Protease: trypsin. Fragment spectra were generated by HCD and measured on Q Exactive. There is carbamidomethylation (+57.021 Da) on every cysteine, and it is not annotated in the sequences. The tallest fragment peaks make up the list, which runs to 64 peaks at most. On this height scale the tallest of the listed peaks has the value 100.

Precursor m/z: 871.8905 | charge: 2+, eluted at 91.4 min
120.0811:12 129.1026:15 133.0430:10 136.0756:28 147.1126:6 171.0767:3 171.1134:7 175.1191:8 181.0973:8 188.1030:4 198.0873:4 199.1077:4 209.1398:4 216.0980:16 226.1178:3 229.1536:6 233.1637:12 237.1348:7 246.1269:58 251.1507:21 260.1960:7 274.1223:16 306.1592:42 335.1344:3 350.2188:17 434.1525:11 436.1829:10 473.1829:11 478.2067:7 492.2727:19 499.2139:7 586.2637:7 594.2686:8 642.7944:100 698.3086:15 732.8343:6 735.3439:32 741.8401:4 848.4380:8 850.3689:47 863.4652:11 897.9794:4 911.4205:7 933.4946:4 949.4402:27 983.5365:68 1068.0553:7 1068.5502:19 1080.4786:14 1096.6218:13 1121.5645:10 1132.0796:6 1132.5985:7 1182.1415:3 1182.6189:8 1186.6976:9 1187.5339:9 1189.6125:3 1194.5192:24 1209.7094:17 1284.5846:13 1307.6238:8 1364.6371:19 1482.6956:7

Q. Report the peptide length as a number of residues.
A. Its length is 16 residues.

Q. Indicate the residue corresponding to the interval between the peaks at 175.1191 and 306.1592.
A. For a gap of 131.0401, the match is methionine (M), with residue mass 131.0405.

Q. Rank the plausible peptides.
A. NTYGLNMVN[Deamidated]GTVGDMR
Confidence: firm
Other contenders: nothing close

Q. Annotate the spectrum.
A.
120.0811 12 unknown
129.1026 15 unknown
133.0430 10 unknown
136.0756 28 Y immonium
147.1126 6 unknown
171.0767 3 unknown
171.1134 7 unknown
175.1191 8 y(1)+
181.0973 8 unknown
188.1030 4 a(2)+
198.0873 4 b(2)-H2O+
199.1077 4 unknown
209.1398 4 unknown
216.0980 16 b(2)+
226.1178 3 unknown
229.1536 6 unknown
233.1637 12 unknown
237.1348 7 unknown
246.1269 58 unknown
251.1507 21 unknown
260.1960 7 unknown
274.1223 16 unknown
306.1592 42 y(2)+
335.1344 3 unknown
350.2188 17 unknown
434.1525 11 unknown
436.1829 10 b(4)+
473.1829 11 unknown
478.2067 7 y(4)+
492.2727 19 unknown
499.2139 7 unknown
586.2637 7 unknown
594.2686 8 unknown
642.7944 100 unknown
698.3086 15 unknown
732.8343 6 unknown
735.3439 32 y(7)+
741.8401 4 unknown
848.4380 8 unknown
850.3689 47 y(8)+
863.4652 11 unknown
897.9794 4 unknown
911.4205 7 unknown
933.4946 4 unknown
949.4402 27 y(9)+
983.5365 68 unknown
1068.0553 7 unknown
1068.5502 19 unknown
1080.4786 14 y(10)+
1096.6218 13 unknown
1121.5645 10 unknown
1132.0796 6 unknown
1132.5985 7 unknown
1182.1415 3 unknown
1182.6189 8 unknown
1186.6976 9 unknown
1187.5339 9 unknown
1189.6125 3 unknown
1194.5192 24 y(11)+
1209.7094 17 unknown
1284.5846 13 unknown
1307.6238 8 unknown
1364.6371 19 y(13)+
1482.6956 7 unknown

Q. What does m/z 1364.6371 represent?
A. m/z 1364.6371 = y(13)+; the last 13 residues (GLNMVNGTVGDMR), charge 1+.

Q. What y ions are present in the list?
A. y1, y2, y4, y7, y8, y9, y10, y11 and y13.

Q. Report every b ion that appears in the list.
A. b2 and b4.

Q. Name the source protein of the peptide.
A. T-complex protein 1 subunit beta (NEMVEDRAFT_v1g191440, A7SMT1), residues 472 to 487 (other genes whose proteins hold it: 2).